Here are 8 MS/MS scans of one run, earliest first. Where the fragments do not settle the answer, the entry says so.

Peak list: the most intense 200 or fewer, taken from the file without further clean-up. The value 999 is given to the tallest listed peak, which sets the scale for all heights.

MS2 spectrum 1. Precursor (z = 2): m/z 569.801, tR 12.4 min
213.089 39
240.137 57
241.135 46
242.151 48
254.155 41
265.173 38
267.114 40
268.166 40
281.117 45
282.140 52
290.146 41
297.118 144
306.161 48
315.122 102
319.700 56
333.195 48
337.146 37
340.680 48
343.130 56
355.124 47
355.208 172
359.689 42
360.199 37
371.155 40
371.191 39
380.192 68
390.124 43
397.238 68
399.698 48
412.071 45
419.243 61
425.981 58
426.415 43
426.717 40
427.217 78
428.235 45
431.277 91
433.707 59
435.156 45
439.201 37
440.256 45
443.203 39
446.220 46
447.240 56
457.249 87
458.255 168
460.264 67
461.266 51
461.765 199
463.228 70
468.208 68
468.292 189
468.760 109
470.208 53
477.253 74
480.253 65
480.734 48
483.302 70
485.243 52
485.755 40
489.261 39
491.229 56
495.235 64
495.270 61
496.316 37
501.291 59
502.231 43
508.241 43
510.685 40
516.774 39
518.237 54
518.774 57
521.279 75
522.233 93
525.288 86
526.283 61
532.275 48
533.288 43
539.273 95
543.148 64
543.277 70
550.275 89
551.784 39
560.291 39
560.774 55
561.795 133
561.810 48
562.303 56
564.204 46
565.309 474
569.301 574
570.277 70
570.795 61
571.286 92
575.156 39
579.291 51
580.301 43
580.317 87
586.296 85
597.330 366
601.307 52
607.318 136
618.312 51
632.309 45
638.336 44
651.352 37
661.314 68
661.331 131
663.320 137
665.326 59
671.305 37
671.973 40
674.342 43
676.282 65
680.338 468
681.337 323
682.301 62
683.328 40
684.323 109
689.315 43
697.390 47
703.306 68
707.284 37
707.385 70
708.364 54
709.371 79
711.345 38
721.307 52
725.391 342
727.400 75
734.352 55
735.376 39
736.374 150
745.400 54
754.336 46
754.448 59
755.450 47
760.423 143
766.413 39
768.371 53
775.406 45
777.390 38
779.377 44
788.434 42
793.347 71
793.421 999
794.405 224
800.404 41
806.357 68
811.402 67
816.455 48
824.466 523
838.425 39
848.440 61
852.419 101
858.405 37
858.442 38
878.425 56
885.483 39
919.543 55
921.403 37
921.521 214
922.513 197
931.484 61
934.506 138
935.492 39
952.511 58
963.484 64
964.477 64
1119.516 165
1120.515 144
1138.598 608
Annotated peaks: nothing assigned
Putative IDs: not identified

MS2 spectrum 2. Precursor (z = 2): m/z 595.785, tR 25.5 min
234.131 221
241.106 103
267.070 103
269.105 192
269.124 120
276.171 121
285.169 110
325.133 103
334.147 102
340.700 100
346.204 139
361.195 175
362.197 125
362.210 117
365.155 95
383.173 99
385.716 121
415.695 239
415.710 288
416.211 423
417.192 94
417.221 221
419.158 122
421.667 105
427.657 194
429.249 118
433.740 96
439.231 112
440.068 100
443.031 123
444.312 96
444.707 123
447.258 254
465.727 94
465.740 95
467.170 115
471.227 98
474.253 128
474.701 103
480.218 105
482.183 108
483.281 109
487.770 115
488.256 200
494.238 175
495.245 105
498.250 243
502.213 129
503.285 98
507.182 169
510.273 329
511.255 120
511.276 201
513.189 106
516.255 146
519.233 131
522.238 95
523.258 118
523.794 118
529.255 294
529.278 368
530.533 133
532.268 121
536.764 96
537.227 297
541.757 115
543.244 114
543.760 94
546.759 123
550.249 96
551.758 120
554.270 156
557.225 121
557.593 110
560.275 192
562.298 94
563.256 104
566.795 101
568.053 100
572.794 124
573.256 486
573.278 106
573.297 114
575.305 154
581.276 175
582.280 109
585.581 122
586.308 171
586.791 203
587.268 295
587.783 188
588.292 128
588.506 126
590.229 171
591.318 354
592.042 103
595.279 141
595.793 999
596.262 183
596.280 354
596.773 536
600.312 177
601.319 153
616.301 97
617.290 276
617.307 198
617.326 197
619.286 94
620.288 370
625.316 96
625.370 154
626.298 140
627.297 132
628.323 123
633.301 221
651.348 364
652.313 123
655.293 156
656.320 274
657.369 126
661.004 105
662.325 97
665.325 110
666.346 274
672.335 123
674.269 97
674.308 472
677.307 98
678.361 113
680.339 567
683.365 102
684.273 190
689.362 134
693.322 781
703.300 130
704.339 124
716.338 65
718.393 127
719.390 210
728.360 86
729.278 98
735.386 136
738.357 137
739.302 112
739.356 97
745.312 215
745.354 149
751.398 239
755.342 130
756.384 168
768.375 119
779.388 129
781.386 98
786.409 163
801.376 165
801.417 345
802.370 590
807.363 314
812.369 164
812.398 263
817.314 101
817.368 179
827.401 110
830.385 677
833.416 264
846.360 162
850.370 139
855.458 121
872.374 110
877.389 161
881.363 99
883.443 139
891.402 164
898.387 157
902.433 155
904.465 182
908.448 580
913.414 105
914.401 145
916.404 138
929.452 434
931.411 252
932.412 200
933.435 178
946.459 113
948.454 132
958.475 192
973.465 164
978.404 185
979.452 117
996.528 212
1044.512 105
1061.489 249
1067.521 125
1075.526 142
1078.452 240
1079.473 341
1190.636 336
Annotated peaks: nothing assigned
Putative IDs: not identified

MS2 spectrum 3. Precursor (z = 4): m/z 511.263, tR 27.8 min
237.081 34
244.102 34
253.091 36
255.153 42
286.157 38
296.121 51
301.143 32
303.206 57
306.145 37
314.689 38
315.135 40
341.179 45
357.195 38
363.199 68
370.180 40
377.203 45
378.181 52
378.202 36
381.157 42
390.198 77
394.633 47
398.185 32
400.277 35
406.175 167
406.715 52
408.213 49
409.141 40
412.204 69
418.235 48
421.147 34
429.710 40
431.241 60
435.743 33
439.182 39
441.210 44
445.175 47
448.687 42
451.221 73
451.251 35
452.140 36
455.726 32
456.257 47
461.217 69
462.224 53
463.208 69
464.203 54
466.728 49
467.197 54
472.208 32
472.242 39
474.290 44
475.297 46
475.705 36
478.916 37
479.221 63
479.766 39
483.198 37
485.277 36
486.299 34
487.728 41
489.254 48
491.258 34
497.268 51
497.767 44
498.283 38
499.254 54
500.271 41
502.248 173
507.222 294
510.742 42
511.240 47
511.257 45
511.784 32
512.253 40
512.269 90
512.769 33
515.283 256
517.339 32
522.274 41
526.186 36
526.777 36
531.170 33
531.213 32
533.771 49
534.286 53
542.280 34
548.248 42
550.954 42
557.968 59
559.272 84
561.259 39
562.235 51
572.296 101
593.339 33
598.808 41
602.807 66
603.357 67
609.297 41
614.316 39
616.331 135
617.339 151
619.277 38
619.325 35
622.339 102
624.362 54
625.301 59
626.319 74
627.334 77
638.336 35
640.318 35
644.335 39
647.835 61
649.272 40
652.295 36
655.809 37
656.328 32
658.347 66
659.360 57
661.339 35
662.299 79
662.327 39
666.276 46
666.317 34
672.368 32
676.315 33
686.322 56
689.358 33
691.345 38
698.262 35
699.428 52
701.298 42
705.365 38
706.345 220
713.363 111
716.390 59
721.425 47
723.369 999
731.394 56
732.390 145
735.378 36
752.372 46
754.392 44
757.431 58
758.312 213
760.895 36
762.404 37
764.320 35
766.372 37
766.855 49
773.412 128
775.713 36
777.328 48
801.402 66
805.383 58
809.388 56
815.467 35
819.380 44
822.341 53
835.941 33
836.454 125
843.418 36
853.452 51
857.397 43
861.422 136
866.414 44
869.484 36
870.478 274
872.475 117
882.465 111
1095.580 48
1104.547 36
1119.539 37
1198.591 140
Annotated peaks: nothing assigned
Putative IDs: unassigned

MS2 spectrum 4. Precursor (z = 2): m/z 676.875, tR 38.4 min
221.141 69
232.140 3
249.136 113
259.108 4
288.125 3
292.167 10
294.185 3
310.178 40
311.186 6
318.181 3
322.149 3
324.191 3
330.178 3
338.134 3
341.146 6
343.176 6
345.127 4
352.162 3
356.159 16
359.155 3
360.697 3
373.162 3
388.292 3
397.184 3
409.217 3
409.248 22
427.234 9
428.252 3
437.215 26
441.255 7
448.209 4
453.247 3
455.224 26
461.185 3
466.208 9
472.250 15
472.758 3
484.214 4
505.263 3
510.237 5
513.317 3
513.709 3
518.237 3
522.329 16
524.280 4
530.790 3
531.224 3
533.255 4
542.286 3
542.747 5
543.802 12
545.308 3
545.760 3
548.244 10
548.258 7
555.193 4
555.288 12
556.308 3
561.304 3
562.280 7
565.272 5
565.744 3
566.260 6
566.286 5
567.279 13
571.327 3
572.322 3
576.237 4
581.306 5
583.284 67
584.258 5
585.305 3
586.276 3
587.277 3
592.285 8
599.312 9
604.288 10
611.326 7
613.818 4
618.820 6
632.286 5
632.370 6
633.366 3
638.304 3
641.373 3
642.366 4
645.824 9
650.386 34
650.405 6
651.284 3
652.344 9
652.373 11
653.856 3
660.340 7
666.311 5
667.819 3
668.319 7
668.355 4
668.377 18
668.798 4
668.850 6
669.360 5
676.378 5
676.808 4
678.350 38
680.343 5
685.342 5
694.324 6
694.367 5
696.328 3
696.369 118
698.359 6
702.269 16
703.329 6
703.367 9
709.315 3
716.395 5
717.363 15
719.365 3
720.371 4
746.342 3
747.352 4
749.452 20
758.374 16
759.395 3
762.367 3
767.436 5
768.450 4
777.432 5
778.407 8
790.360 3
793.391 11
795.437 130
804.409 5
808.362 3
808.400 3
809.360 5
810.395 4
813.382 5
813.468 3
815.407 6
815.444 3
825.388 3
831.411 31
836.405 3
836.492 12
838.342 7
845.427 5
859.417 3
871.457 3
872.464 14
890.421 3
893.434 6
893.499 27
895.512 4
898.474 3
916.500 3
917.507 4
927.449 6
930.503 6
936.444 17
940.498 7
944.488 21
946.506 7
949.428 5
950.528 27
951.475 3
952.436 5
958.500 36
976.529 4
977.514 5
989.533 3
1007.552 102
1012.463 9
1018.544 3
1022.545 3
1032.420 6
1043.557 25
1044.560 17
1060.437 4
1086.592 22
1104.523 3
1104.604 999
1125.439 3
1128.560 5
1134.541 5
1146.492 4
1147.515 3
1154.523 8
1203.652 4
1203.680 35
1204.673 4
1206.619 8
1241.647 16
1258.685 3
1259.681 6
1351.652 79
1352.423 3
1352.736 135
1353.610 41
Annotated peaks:
prec 1352.74
y2 310.18
b7 831.41
b9 1043.56
y3 409.25
b8 944.49
b9 isotope 1044.56
y4 522.33
b6 717.36
y2-H2O 292.17
b10 1206.62
prec-NH3 2+ 668.36
a8 isotope 917.51
a8 916.50
b8 2+ 472.76
y8-H2O 951.48
Putative IDs:
  RNIFGENLVYK - likely, 70%

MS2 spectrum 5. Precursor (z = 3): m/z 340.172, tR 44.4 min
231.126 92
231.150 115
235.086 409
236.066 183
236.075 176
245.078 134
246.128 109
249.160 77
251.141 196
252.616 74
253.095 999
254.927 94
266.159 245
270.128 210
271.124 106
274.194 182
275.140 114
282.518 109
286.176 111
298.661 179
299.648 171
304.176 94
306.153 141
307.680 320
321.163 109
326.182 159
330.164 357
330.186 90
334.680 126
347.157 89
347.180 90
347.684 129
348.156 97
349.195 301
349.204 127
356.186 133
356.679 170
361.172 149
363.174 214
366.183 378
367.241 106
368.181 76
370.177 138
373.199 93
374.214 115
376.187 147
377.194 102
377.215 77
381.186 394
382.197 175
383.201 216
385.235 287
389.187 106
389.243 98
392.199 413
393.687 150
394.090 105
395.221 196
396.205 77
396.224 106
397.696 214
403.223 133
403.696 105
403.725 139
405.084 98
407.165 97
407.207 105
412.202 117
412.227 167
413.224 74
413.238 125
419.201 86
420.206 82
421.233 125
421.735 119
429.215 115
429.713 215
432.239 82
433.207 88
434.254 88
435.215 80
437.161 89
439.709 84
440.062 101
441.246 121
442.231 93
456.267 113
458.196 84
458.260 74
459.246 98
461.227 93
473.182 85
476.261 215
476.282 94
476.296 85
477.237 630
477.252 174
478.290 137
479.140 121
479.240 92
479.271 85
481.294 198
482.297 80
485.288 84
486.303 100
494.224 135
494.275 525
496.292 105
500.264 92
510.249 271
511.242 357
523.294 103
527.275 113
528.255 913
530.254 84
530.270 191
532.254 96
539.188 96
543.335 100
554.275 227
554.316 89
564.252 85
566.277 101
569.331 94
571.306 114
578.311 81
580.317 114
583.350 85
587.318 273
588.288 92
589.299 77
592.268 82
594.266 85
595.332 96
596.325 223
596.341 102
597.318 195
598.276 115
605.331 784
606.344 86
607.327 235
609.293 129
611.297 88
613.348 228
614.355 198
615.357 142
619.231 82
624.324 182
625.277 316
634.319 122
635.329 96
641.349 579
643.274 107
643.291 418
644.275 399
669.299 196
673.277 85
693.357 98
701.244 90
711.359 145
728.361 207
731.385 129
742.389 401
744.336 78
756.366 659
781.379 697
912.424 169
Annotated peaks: nothing assigned
Putative IDs: unassigned

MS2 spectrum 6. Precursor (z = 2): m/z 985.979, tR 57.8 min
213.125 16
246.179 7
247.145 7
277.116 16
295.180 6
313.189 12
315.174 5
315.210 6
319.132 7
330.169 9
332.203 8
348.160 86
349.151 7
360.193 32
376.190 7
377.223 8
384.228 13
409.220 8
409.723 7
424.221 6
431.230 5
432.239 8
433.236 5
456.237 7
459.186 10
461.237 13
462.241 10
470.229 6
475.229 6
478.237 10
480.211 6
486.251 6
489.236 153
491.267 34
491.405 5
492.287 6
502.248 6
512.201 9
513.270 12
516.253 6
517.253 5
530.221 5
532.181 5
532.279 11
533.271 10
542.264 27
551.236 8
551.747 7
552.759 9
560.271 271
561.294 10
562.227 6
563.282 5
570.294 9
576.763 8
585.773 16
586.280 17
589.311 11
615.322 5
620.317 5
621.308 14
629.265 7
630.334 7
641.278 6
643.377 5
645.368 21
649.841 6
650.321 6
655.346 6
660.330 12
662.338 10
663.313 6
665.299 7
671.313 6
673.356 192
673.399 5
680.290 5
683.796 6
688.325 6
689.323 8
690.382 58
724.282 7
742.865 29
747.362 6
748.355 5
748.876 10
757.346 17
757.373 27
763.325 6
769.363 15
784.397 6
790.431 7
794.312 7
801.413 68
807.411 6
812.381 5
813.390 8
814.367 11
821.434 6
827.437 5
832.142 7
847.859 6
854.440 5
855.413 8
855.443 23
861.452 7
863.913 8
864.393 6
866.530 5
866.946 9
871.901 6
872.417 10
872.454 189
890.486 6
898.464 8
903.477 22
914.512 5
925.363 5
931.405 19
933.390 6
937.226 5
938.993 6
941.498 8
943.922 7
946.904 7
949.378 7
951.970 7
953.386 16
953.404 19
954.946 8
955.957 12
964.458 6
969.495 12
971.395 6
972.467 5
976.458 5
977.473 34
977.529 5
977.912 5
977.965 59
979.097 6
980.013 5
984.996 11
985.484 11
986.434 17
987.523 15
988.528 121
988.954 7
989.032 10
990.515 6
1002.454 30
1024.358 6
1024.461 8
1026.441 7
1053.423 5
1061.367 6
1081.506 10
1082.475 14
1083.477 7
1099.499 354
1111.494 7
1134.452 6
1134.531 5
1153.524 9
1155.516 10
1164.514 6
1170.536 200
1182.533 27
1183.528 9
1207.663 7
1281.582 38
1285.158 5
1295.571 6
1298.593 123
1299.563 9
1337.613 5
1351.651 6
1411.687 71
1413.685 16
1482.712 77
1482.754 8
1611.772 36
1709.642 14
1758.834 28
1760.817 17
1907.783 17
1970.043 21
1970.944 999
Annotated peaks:
prec 1970.94
b11 1099.50
y5 560.27
b12 1170.54
y8 872.45
b14 1411.69
y7 801.41
b16 1611.77
prec-NH3 2+ 977.47
y3 360.19
y5-H2O 542.26
y8-NH3 855.44
b12 2+ isotope 586.28
b12 2+ 585.77
b11-NH3 1082.48
b11-H2O 1081.51
b12-NH3 1153.52
b6-H2O 512.20
b12-H2O 2+ 576.76
b11-NH3 isotope 1083.48
y6-NH3 671.31
y6 688.33
y7-NH3 784.40
y8-H2O 854.44
y4 431.23
b6 530.22
Putative IDs:
  NAAGDTRDAVQALQEAQGR - long shot, 30%

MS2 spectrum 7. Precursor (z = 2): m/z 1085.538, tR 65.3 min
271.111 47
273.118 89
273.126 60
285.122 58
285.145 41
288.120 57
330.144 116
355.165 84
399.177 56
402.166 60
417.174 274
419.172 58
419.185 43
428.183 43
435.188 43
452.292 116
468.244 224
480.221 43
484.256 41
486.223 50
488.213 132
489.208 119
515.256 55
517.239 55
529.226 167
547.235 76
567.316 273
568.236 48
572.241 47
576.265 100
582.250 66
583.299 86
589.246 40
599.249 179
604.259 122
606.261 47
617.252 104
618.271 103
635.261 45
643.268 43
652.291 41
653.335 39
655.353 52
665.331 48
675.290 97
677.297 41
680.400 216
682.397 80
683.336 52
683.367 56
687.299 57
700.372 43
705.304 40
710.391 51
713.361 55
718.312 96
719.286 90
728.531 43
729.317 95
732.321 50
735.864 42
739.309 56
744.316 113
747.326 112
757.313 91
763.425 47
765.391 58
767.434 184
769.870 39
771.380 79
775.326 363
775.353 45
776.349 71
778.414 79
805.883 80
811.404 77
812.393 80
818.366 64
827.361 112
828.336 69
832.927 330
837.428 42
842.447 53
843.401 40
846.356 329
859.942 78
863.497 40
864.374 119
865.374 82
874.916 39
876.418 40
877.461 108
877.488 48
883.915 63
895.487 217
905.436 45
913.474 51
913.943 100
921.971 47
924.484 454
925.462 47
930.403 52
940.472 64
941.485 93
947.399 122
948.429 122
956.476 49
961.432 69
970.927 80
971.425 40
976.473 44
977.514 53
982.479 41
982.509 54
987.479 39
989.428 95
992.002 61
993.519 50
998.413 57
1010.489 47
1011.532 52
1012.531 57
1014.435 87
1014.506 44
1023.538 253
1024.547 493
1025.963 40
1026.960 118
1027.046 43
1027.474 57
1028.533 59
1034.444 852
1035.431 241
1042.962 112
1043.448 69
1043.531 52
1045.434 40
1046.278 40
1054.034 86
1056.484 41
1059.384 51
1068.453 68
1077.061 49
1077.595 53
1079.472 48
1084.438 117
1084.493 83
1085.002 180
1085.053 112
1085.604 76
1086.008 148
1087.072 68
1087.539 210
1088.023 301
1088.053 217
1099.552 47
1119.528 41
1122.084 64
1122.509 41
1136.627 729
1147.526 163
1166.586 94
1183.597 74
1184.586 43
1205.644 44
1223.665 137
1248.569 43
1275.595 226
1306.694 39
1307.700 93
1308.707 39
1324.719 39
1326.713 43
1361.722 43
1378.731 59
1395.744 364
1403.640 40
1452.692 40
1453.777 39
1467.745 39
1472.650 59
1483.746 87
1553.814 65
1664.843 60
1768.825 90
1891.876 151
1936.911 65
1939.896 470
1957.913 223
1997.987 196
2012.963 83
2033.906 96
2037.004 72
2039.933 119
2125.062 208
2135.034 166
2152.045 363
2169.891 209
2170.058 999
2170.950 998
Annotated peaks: nothing assigned
Putative IDs: no confident match

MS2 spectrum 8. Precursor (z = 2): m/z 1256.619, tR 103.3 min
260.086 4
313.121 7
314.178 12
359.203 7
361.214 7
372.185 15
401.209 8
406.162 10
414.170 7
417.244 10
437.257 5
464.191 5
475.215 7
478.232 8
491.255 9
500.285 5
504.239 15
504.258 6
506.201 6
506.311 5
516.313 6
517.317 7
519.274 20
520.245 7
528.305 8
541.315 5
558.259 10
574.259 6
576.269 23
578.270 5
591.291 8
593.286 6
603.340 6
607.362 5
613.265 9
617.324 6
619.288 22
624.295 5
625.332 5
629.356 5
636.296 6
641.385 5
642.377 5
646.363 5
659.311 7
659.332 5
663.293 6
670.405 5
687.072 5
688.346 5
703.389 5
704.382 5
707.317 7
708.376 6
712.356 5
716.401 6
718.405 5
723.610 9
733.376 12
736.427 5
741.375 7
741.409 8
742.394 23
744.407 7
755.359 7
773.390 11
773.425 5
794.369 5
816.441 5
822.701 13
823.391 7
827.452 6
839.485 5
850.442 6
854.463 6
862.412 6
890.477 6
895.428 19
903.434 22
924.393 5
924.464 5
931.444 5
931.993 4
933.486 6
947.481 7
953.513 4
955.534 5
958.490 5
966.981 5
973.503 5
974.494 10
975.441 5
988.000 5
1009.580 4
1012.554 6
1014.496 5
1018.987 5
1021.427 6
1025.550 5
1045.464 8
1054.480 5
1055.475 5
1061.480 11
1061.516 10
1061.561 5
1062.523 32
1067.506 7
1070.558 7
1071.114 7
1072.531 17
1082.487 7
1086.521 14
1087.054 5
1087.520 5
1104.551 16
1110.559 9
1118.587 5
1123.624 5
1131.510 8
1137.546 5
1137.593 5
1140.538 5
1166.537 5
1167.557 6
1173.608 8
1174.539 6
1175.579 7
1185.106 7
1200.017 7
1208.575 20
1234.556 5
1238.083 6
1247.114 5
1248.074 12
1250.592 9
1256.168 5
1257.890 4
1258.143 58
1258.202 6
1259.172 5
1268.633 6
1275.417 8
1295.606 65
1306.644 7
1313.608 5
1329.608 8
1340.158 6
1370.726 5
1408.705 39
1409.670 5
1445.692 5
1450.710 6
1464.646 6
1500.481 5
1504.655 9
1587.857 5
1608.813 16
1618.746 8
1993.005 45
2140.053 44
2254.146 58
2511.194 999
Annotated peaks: nothing assigned
Putative IDs: no confident match

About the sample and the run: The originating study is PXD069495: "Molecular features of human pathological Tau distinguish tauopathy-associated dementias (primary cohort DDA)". In terms of species, the sample is from Homo sapiens. Sample details: material: cerebral cortex; clinical group: Alzheimer disease; extract: sarkosyl-insoluble fraction. Proteolytic enzyme: trypsin. Instrument for these spectra: timsTOF Pro.